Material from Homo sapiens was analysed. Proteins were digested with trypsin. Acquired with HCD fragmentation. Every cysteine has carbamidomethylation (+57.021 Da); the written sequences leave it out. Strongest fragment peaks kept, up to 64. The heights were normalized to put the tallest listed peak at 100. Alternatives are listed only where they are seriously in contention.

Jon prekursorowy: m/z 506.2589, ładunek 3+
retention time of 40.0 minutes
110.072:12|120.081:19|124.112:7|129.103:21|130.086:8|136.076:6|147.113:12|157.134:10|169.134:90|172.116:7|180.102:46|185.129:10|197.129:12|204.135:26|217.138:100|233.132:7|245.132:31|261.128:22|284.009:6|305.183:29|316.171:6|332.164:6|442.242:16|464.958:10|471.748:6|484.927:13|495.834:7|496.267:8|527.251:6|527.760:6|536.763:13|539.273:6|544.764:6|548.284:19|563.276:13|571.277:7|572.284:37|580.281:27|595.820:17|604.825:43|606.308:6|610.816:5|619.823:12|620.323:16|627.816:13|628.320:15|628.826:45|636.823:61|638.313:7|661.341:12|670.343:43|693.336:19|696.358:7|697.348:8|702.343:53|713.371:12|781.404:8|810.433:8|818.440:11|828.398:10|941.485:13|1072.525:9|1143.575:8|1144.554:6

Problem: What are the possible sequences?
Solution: IM[+15.9949]IAMLDRDHTGK
Assignment confidence: 0.90
Next best: IMIAM[+15.9949]LDRDHTGK (0.10)
The site of the modification is ambiguous.

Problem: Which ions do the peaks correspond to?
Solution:
| m/z | ion |
|---|---|
| 702.34 | y(12)++ |
| 628.83 | y(11)++ |
| 670.34 | y(12)-CH4SO++ |
| 572.28 | y(10)++ |
| 305.18 | y(3)+ |
| 204.14 | y(2)+ |
| 261.13 | b(2)+ |
| 129.10 | y(1)-H2O+ |
| 693.34 | y(12)-H2O++ |
| 620.32 | y(11)-H2O++ 13C |
| 442.24 | y(4)+ |
| 484.93 | p-CH4SO+++ |
| 563.28 | y(10)-H2O++ |
| 536.76 | y(9)++ |
| 941.49 | y(8)+ |
| 619.82 | y(11)-H2O++ |
| 197.13 | b(2)-CH4SO+ |
| 110.07 | imm(H) |
| 713.37 | y(6)+ |
| 147.11 | y(1)+ |
| 828.40 | y(7)+ |
| 1072.53 | y(9)+ |
| 130.09 | y(1)-NH3+ |
| 233.13 | a(2)+ |
| 332.16 | int M[+15.9949]IA |
| 527.76 | y(9)-H2O++ |
| 471.75 | b(8)-H2O++ |
| 316.17 | int IAM |